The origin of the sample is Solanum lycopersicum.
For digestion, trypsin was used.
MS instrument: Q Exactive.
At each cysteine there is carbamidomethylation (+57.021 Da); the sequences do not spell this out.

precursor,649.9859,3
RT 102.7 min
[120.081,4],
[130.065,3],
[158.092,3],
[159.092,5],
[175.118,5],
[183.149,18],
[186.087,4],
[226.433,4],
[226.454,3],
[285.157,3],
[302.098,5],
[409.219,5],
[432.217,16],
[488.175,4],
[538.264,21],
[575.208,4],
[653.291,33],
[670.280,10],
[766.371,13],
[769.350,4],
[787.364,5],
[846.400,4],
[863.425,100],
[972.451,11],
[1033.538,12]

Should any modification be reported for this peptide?
Yes, this peptide carries deamidation on N1.

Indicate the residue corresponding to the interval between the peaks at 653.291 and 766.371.
Observed 113.080, residue mass 113.084, matched to leucine or isoleucine (L/I).

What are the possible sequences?
N(+0.98)GEWSIVQGLPIDEFSR (high)

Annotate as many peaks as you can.
y1	175.12
y3	409.22
y4	538.26
y5	653.29
y6	766.37
y7	863.43
y7^2+	432.22
y9	1033.54
b3	302.10
b4	488.18
b5	575.21
b7	787.36
b9	972.45
y1-NH3	158.09
y7-NH3	846.40
b6-H2O	670.28
b7-H2O	769.35
int QG	186.09
int VQG	285.16
imm F	120.08
imm W	159.09

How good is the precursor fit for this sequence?
Compared with the calculated m/z (649.9864), the error amounts to -0.8 ppm.

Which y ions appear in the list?
y1, y3, y4, y5, y6, y7 and y9.

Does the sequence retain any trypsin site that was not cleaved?
It has none.

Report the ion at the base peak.
Peak m/z 863.425 -> y7: the last 7 residues (PIDEFSR), charge 1+.